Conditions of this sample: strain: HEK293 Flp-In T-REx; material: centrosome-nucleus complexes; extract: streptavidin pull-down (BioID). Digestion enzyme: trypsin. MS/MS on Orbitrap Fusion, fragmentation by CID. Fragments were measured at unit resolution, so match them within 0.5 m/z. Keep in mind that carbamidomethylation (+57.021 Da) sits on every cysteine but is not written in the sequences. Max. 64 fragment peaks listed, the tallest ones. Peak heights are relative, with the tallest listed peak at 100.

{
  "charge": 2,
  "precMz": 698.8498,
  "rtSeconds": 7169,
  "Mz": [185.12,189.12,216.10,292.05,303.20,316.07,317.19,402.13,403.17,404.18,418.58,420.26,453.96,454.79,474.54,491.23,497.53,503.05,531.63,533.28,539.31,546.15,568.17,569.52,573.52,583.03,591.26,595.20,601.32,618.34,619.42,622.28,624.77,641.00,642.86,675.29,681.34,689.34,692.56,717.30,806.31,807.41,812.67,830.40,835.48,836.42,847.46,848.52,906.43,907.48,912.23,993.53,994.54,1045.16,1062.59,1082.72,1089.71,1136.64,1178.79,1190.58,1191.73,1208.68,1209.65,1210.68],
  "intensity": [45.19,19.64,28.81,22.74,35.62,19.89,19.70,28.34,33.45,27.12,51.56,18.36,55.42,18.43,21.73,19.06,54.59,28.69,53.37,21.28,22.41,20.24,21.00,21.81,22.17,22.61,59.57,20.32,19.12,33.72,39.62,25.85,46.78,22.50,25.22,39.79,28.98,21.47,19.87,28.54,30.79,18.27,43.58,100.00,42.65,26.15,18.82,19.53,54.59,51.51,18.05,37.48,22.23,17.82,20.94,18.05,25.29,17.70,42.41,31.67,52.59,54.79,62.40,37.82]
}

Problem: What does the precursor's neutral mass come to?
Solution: The neutral mass is 1395.685 Da, from (m/z − 1.00728) × 2.

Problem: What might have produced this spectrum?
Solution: LVAFCPFASSQVA
Reliability: high

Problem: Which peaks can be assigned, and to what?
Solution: 185.12 (a2); 189.12 (y2); 317.19 (y3); 404.18 (y4); 491.23 (y5); 591.26 (b5); 806.31 (y8); 807.41 (y8 isotope); 835.48 (b7); 836.42 (b7 isotope); 906.43 (b8); 993.53 (b9); 994.54 (b9 isotope); 1062.59 (b10-H2O); 1190.58 (b11-H2O); 1208.68 (b11)

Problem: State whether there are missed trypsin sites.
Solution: None were missed.

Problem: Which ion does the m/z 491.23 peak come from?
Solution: The annotation at m/z 491.23 is y5, which stands for the last 5 residues (SSQVA), charge 1+.